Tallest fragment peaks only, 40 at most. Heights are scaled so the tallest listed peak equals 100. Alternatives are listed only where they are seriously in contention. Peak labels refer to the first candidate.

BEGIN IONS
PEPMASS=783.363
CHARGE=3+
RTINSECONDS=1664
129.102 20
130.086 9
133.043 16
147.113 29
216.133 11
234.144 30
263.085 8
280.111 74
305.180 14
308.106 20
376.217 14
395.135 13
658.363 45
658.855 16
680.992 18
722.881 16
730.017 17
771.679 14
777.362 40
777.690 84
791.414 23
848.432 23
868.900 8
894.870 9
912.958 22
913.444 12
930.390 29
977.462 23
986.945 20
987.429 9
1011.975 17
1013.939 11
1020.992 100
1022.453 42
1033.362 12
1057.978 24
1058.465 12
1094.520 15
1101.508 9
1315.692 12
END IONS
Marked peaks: 147.113 y1 +K | 234.144 y2 +S | 305.180 y3 +A | 376.217 y4 +A | 848.432 y8 | 1315.692 y12 | 658.363 y12^2 | 722.881 y13^2 +E | 791.414 y14^2 +H | 912.958 y16^2 +EN | 977.462 y17^2 +E | 1020.992 y18^2 +S | 680.992 y18^3 | 1094.520 y19^2 +F | 730.017 y19^3 | 308.106 b2 +C[+57.0215]F | 395.135 b3 +S | 1033.362 b8 | 894.870 b14^2 | 930.390 b15^2 +A | 986.945 b16^2 +L | 1022.453 b17^2 +A | 1057.978 b18^2 +A | 1101.508 b19^2 +S | 129.102 y1-H2O | 130.086 y1-NH3 | 216.133 y2-H2O | 1011.975 y18-H2O^2 | 1013.939 b17-NH3^2 | 133.043 a1 | 280.111 a2 | 777.362 parent-H2O^3 | 777.690 parent-NH3^3
First choice: C[+57.0215]FSEENHEPLRTQC[+57.0215]ALAASK
ID confidence: near certain
Alternative assignments: none
Monoisotopic mass: 2347.0685 Da; Intensity explained: 92%; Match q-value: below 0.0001; Order not fixed by the main ion series: E5-N6, P9-T12, Q13-C14

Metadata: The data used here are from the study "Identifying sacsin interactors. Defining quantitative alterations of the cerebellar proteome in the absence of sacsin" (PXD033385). The study covers Homo sapiens and Mus musculus. Recorded for this sample: strain: C57BL/6; material: cerebellum; genotype: wild type; extract: whole tissue lysate (8 M urea); method: Orbitrap Exploris 480. Cleavage enzyme: trypsin. The method of fragmentation was HCD.